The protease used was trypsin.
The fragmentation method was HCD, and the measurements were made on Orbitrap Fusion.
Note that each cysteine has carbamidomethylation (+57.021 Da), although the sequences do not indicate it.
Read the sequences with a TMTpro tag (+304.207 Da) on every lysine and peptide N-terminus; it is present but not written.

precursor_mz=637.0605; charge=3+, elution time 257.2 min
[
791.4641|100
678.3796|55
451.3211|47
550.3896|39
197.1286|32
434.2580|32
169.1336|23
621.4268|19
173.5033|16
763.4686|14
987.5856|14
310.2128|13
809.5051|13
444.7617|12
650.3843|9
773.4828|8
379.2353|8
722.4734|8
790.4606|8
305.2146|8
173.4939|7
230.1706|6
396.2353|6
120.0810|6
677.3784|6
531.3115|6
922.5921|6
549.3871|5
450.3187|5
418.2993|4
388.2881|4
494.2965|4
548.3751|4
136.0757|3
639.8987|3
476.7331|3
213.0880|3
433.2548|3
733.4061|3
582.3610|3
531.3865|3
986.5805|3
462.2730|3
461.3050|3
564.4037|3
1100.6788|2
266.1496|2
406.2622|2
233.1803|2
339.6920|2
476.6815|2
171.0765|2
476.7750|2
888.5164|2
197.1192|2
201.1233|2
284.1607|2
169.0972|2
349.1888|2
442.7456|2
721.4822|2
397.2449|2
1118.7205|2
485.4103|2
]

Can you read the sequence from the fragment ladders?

With a charge of 3+, the precursor at m/z 637.0605 amounts to 1908.160 Da as a neutral molecule.

From a start of water plus a proton (19.018), the y ions read from the C-terminal end:
y1 451.3211: +432.3033 = K(+304.21)
y2 550.3896: +99.0685 = V
y3 621.4268: +71.0372 = A
y4 722.4734: +101.0466 = T
y5 809.5051: +87.0317 = S
y6 922.5921: +113.0870 = L/I
y8 1118.7205: +196.1284 = a mass that would fit P + V
Mass difference, last y ion to MH+: 790.45 = a gap that this step does not resolve

Here is the b series, read from the N-terminus and starting from a proton (1.007):
b1 434.2580: +433.2507 = E with the terminal +304.21
b2 531.3115: +97.0535 = P
b3 678.3796: +147.0681 = F
b4 791.4641: +113.0845 = L/I
b5 888.5164: +97.0523 = P
b6 987.5856: +99.0692 = V
b7 1100.6788: +113.0932 = L/I

We match the spectrum to EPFIPVLSTAVK, calculated mass 1908.158 Da. Caveat: nothing in these steps tells L from I.

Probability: 0.99
Assigned peaks: 120.08 imm(F) | 169.13 internal PV-28 | 197.13 internal PV | 201.12 internal LS | 305.21 cleaved tag | 310.21 internal IPV | 397.24 internal PVLS | 406.26 a1 | 434.26 b1 | 451.32 y1 | 531.31 b2 | 550.39 y2 | 621.43 y3 | 650.38 a3 | 678.38 b3 | 722.47 y4 | 763.47 a4 | 791.46 b4 | 809.51 y5 | 888.52 b5 | 922.59 y6 | 987.59 b6 | 1100.68 b7 | 1118.72 y8